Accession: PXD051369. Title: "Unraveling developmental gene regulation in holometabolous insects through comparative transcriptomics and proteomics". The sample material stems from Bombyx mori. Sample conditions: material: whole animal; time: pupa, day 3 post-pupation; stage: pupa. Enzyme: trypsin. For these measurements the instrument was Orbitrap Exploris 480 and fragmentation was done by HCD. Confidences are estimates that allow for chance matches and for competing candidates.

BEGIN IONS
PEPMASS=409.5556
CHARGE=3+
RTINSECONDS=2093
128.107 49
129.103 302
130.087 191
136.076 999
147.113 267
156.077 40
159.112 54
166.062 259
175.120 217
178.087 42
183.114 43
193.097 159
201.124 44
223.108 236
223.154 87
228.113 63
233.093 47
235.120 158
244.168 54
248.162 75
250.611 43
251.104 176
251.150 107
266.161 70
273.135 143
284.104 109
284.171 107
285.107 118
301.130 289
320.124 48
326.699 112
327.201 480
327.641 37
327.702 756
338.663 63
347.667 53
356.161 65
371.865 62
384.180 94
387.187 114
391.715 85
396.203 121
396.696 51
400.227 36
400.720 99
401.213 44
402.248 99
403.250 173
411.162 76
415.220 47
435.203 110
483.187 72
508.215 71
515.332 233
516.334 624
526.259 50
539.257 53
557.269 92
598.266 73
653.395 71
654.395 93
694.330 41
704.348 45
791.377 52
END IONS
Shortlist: {"LHSYHELVTK": "90%"}
Modifications: none | Chemical formula: C56H87N15O16 | Calculated monoisotopic mass: 1225.6455 Da | Precursor error: -0.4 ppm | Organism: Bombyx mori | Neutral mass: 1225.645 Da | Order taken from the database: L1-H2, S3-E6, L7-V8
Ions assigned: y1-H2O = 129.103 | y1-NH3 = 130.087 | imm Y = 136.076 | y1 = 147.113 | a2 = 223.154 | y2 = 248.162 | b2 = 251.150 | b6(2+) = 384.180